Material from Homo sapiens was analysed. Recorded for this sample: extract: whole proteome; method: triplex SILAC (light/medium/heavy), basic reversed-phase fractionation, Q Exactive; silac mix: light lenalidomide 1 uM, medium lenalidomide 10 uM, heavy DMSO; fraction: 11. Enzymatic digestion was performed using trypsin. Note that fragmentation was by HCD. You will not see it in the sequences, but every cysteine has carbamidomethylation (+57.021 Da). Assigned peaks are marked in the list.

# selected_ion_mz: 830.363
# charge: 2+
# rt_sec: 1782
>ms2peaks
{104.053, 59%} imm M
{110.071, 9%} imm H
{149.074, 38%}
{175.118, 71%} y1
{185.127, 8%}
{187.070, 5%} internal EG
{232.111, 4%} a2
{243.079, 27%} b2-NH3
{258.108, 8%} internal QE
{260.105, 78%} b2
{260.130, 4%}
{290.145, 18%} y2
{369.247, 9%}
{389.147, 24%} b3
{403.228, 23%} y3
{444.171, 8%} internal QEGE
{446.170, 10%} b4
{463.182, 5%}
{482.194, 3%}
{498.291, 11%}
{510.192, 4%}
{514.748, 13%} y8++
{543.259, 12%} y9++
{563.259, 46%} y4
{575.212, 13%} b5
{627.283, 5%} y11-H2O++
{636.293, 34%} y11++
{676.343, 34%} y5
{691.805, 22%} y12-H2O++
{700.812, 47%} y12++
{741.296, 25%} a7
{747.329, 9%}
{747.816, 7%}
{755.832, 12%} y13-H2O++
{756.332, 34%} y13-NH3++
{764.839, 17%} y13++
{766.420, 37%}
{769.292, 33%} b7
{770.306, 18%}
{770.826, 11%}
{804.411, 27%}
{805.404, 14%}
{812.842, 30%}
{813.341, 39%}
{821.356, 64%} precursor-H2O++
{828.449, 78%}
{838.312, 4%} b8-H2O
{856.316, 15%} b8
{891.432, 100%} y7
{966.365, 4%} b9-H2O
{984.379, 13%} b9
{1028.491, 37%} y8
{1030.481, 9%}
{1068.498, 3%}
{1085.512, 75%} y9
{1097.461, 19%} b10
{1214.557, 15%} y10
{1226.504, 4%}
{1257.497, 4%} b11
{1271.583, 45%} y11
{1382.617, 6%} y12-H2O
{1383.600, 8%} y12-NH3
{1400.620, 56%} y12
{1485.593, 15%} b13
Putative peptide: MQEGEGHSQLCLDR (confidence 0.99)
Matched intensity: 76% | Bonds covered: 13 of 13 | Protein: General transcription factor 3C polypeptide 2 (GTF3C2, Q8WUA4) | Measured neutral mass: 1658.711 Da | Stretches of unproven order: none